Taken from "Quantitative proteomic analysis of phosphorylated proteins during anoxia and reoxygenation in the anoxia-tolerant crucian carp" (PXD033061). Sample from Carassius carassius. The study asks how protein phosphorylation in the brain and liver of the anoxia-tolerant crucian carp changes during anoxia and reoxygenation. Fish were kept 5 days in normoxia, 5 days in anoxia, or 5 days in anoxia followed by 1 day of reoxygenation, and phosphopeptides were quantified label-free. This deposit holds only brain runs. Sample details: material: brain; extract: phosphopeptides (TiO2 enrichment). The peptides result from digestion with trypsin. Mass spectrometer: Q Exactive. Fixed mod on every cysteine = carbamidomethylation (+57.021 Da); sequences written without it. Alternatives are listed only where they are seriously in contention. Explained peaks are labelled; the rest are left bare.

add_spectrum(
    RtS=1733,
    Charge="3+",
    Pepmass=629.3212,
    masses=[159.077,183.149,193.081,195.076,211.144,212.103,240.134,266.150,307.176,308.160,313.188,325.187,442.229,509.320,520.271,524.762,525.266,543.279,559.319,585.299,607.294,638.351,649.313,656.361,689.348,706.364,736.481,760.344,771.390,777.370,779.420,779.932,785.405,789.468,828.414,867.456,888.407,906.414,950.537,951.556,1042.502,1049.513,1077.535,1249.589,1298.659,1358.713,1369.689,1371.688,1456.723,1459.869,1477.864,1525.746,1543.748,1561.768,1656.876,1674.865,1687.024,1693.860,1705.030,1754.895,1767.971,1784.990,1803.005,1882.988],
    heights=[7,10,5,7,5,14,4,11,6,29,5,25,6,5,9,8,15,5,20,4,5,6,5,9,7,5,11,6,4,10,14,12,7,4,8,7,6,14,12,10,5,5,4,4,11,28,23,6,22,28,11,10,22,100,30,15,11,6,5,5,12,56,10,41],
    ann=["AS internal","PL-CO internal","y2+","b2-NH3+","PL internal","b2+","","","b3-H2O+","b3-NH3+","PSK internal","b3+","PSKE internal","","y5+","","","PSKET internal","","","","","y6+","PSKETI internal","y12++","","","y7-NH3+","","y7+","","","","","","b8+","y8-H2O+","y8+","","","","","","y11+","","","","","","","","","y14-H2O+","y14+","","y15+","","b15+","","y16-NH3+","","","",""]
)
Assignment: NPLPSKETIEQEKQASS
Confidence: 0.99
PTMs: none | Chemical formula: C79H132N22O31 | Error: -0.6 ppm | Share of listed intensity explained: 42% | Neutral mass: 1884.942 Da | Stretches of unproven order: N1-P2, P4-S5, E7-T8, K13-A15